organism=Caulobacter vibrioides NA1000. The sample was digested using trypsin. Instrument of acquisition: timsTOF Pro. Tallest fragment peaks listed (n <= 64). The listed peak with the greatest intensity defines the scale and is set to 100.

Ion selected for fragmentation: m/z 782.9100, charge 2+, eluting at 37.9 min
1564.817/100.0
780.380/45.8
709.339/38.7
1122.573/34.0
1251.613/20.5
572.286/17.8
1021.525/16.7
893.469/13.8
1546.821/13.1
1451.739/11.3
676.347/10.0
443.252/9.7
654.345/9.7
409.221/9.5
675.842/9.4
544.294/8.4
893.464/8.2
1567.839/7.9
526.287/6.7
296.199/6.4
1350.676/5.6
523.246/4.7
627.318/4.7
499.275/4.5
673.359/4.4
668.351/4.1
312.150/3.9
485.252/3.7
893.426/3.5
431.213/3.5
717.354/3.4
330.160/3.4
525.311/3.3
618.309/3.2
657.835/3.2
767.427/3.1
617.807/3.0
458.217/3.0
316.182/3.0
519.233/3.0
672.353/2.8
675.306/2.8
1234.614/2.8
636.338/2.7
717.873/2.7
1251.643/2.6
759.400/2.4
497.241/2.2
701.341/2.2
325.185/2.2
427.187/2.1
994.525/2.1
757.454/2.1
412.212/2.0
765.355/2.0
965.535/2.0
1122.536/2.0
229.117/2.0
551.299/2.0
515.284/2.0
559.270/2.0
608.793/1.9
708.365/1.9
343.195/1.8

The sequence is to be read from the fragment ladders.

Precursor: m/z 782.9100; charge: 2+; neutral mass: 1563.805 Da.

y fragments, read from the C-terminus, starting with one water and one proton (19.018):
y(n) 409.221: +390.203 = a stretch that the mass alone does not identify
y(n) 572.286: +163.065 = Y
y(n) 709.339: +137.053 = H
y(n) 780.380: +71.041 = A
y(n) 893.464: +113.084 = L/I
y(n) 1021.525: +128.061 = Q
y(n) 1122.573: +101.048 = T
y(n) 1251.613: +129.040 = E
y(n) 1350.676: +99.063 = V
y(n) 1451.739: +101.063 = T
MH+ - last y ion: 113.07 = L/I

Reading the b ions from the N-terminus, with a proton (1.007) as the start:
b(n) 443.252: +442.245 = a stretch that the mass alone does not identify
b(n) 544.294: +101.042 = T
b(n) 672.353: +128.059 = Q

Partial sequence: LTVETQLAHY[390.203]. Mass does not tell L from I, so L stands for either.

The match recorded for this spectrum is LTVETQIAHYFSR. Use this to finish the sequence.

- FSR: calculated 390.202, observed 390.203
Peptide mass: 1563.805 Da (calculated).

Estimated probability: 0.99
Fragment ions: 1564.82 -> parent, 780.38 -> y(6), 709.34 -> y(5), 1122.57 -> y(9), 1251.61 -> y(10), 572.29 -> y(4), 1021.53 -> y(8), 1451.74 -> y(12), 676.35 -> y(11)^2 iso1, 443.25 -> b(4), 654.35 -> b(6)-H2O, 409.22 -> y(3), 675.84 -> y(11)^2, 544.29 -> b(5), 893.46 -> y(7), 526.29 -> b(5)-H2O, 296.20 -> b(3)-H2O, 1350.68 -> y(11), 485.25 -> int IAHY, 431.21 -> int TVET, 717.35 -> y(12)-H2O^2, 618.31 -> y(10)-NH3^2 iso1, 767.43 -> b(7)-H2O, 617.81 -> y(10)-NH3^2, 519.23 -> int AHYF, 672.35 -> b(6), 229.12 -> int VE